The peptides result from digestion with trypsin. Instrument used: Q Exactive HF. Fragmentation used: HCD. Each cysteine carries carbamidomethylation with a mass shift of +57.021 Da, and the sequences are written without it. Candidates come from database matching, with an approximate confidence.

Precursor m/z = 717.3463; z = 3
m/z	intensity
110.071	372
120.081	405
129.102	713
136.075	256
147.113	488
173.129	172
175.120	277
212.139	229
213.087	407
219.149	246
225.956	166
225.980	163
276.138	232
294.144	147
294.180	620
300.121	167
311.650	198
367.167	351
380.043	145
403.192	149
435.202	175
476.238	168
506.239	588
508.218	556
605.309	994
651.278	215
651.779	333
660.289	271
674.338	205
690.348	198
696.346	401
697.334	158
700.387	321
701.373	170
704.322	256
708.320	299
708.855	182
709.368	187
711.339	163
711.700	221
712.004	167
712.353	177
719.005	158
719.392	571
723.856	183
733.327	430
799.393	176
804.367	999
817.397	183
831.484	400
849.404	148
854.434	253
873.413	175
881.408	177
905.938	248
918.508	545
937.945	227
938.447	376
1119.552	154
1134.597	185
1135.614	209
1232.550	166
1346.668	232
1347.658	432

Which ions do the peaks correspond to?
110.07: imm H, 175.12: y1, 213.09: int DP, 300.12: int SDP, 367.17: b7^2+, 435.20: y3, 506.24: y4, 508.22: b5, 605.31: y5, 651.28: b13-18^2+, 651.78: b13-18^2+ iso1, 660.29: b13^2+, 700.39: y6-18, 701.37: y6-17, 708.32: b14-17^2+, 711.34: p-18^3+, 733.33: b7, 804.37: b8, 831.48: y7, 849.40: b17-18^2+, 918.51: y8, 1134.60: y10, 1346.67: y12

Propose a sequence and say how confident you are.
PAHSDPQAPDSESIIVAMER (99%)

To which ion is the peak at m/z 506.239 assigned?
Ion y4 is the peak at m/z 506.239: the last 4 residues (AMER), charge 1+.

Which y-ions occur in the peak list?
y1, y3, y4, y5, y7, y8, y10 and y12.

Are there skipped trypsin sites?
None present.